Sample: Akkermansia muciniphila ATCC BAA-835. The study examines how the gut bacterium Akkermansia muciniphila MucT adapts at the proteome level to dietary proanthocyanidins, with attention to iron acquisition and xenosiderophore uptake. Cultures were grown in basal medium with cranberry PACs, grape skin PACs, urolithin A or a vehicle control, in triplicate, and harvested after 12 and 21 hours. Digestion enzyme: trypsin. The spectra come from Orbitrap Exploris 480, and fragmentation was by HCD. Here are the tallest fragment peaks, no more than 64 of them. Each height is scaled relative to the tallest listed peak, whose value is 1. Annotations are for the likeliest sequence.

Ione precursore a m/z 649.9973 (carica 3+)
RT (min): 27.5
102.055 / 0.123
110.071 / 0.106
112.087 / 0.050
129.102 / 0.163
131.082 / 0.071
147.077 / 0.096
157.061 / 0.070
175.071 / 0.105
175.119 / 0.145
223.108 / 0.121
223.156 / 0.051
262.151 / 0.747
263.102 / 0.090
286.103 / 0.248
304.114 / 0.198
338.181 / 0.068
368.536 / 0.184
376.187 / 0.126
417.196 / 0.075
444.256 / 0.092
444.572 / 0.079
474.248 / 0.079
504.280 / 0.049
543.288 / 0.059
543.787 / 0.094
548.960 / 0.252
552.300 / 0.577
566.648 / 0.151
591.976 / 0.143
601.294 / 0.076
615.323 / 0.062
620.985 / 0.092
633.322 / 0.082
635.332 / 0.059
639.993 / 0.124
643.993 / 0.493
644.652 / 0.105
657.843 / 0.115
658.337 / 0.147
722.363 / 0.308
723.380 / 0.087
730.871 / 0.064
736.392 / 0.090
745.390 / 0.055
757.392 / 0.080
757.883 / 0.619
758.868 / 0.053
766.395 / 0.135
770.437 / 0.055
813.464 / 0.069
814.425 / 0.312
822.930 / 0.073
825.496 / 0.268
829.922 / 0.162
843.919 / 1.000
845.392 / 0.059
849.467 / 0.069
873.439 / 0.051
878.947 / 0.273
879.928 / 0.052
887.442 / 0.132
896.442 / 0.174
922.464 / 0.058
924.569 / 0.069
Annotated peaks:
b15++ 843.919
y2 262.151
y13-NH3++ 757.883
y9++ 552.300
precursor-H2O+++ 643.993
y14-NH3++ 814.425
y12-NH3++ 722.363
y15-NH3++ 878.947
y14+++ 548.960
b3-H2O 286.103
b3 304.114
b12++ 658.337
y1 175.119
y15+++ 591.976
y13++ 766.395
b16++ 887.442
imm. E 102.055
y11-NH3++ 657.843
b2 175.071
a2 147.077
y9-NH3++ 543.787
y16+++ 620.985
y5 633.322
y13-H2O++ 757.392
y8++ 474.248
y10-NH3++ 601.294
b4 417.196
y14++ 822.930
b2-H2O 157.061
y12++ 730.871
b8 845.392
y9-H2O++ 543.288
y16-NH3++ 922.464
imm. R-NH3 112.087
y4 504.280
Assignment: SSELAELDRASREIESR [very high]
Modifications: none | Elemental formula: C78H134N26O32 | Monoisotopic mass: 1946.9657 Da | Error: +2.2 ppm | Matched intensity: 71% | Backbone bonds with an ion: 11 of 16 | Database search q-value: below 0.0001 | Source protein: Uncharacterized protein (Amuc_1784, B2UMP6) | Species: Akkermansia muciniphila | Observed mass: 1946.970 Da